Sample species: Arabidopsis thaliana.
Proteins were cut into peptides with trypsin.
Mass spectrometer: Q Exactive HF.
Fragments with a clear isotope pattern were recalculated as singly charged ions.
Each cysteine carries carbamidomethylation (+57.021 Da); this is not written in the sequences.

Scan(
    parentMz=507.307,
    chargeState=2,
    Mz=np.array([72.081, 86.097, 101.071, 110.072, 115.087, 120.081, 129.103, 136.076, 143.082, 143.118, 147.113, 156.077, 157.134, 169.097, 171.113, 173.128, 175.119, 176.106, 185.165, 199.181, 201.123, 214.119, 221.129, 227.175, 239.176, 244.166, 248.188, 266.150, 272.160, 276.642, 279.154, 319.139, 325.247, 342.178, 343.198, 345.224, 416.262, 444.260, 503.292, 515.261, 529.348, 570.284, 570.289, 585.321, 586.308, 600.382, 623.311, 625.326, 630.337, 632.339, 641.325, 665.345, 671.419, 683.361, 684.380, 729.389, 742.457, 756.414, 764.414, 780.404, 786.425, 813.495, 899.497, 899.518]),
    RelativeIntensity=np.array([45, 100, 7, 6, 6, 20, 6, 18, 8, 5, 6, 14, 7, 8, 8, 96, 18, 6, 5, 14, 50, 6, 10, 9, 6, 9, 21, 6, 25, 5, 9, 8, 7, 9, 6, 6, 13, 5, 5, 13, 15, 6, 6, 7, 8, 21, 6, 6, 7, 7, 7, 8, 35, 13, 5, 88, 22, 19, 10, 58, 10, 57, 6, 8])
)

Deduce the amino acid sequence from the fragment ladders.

The precursor, m/z 507.307 with charge state 2+, has neutral mass 1012.599 Da.

y ladder from the C-terminus, baseline water + proton = 19.018:
y1 175.119: +156.101 = R
y3 345.224: +170.105 = perhaps A + V, or G + L/I (order unknown)
y4 416.262: +71.038 = A
y5 529.348: +113.086 = L/I
y6 600.382: +71.034 = A
y7 671.419: +71.037 = A
y8 742.457: +71.038 = A
y9 813.495: +71.038 = A
What remains between the final y ion and the whole peptide (MH+)? 200.11 = perhaps L/I + S, or T + V (order unknown)

b series | from N-terminus | start H+ (1.007):
b2 201.123: +200.116 = perhaps L/I + S, or T + V (order unknown)
b3 272.160: +71.037 = A
b4 343.198: +71.038 = A

Combined: <200.116>AAAALA<170.105>R. These steps give only the mass of each gap. Mass does not tell L from I, so L stands for either.

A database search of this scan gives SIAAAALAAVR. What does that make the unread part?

200.116: SI, 200.116 by calculation
170.105: AV, 170.106 by calculation
Calculated mass 1012.603 Da; observed 1012.599 Da.

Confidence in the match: near certain, 99%
Annotation: y1 175.119, y3 345.224, y4 416.262, y5 529.348, y6 600.382, y7 671.419, y8 742.457, y9 813.495, b2 201.123, b3 272.160, b4 343.198, a2 173.128, a3 244.166, internal AA-CO 115.087, internal AA 143.082, internal AV-CO 143.118, internal AV 171.113, internal AAA 214.119, Imm-V 72.081, Imm-L/I 86.097